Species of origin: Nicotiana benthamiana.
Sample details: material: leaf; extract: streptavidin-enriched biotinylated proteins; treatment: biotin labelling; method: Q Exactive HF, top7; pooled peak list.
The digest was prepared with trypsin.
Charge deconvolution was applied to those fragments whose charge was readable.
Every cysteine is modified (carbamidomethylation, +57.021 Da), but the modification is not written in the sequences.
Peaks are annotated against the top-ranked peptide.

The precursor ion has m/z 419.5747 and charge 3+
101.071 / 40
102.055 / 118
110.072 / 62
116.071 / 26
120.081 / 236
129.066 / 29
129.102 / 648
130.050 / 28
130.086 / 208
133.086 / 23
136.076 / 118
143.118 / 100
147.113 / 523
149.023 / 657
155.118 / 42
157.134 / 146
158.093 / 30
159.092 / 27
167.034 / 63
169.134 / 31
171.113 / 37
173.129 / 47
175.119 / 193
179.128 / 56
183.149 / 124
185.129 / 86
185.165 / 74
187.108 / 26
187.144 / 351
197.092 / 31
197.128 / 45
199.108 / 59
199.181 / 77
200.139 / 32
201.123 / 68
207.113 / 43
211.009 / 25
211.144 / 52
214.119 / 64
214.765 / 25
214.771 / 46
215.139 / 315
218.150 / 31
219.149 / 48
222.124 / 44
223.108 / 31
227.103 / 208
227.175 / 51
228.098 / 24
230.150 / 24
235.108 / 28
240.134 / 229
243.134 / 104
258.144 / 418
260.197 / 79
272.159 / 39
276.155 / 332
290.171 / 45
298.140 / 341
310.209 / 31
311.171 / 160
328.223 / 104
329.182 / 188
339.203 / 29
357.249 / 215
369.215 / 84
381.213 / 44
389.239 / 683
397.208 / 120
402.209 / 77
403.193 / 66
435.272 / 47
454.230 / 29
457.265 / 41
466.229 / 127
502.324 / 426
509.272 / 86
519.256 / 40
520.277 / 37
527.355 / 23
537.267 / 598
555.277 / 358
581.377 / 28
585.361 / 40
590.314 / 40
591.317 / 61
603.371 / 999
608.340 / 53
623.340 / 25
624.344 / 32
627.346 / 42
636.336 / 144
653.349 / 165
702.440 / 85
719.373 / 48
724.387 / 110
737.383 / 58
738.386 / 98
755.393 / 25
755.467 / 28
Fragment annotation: y5 at 603.37; y3 at 389.24; y1-H2O at 129.10; b5-H2O at 537.27; y1 at 147.11; y4 at 502.32; b2 at 258.14; b5 at 555.28; int. TL-CO at 187.14; int. PEA at 298.14; y2 at 276.16; int. TL at 215.14; b2-H2O at 240.13; y1-NH3 at 130.09; int. PE at 227.10; b6-H2O at 636.34; b4-H2O at 466.23; int. PEAV at 397.21; a1 at 102.06; int. TLL at 328.22; int. LE at 243.13; int. AV-CO at 143.12; y6 at 702.44; int. LL-CO at 199.18; int. VT at 201.12; int. PE-CO at 199.11; b7-H2O at 737.38; int. LL at 227.18; int. VT-CO at 173.13; int. TL-H2O at 197.13; int. TLLE at 457.27; y5-H2O at 585.36; int. AVT at 272.16; int. AV at 171.11; y7-H2O at 755.47; b7 at 755.39; a2 at 230.15
Top hit: EKPEAVTLLEK
Estimated confidence: 0.99
PTMs: none; Elemental formula: C56H97N13O19; Monoisotopic mass: 1255.7024 Da; Error: -0.1 ppm; Intensity explained: 64%; Bonds covered: 7 of 10; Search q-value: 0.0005